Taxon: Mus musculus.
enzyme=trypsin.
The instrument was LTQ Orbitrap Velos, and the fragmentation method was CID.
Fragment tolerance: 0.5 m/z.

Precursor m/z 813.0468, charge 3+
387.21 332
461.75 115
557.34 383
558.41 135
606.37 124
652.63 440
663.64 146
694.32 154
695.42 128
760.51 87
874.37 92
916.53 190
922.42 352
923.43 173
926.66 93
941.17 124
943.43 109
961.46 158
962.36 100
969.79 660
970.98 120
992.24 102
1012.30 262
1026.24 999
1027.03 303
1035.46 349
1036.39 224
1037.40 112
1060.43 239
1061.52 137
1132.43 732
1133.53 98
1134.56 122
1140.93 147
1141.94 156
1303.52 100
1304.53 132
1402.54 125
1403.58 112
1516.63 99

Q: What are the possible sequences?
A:
* (tmt)-SC(nem)C(nem)TSVNEVIC(nem)HGIPDR	near certain

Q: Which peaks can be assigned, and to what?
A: y3 (387.21), y7(2+) (461.75), y5 (557.34), y5 isotope (558.41), b8(2+) (652.63), y6 (694.32), b4 (874.37), y7 (922.42), y7 isotope (923.43), b12(2+) (941.17), b5-H2O (943.43), b5 (961.46), b5 isotope (962.36), b13(2+) (969.79), b14(2+) (1026.24), y8 (1035.46), y8 isotope (1036.39), b6 (1060.43), b6 isotope (1061.52), b16(2+) (1132.43), y9 (1134.56), b8 (1303.52), b9 (1402.54), b9 isotope (1403.58)

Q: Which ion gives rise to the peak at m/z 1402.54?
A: Peak m/z 1402.54 -> b9: the first 9 residues (SCCTSVNEV), charge 1+.

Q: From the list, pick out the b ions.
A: b4, b5, b6, b8, b9, b12, b13, b14 and b16.

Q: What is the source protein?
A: Methionine aminopeptidase 1 (Metap1, Q8BP48), residues 192 to 208 (other genes whose proteins hold it: 1).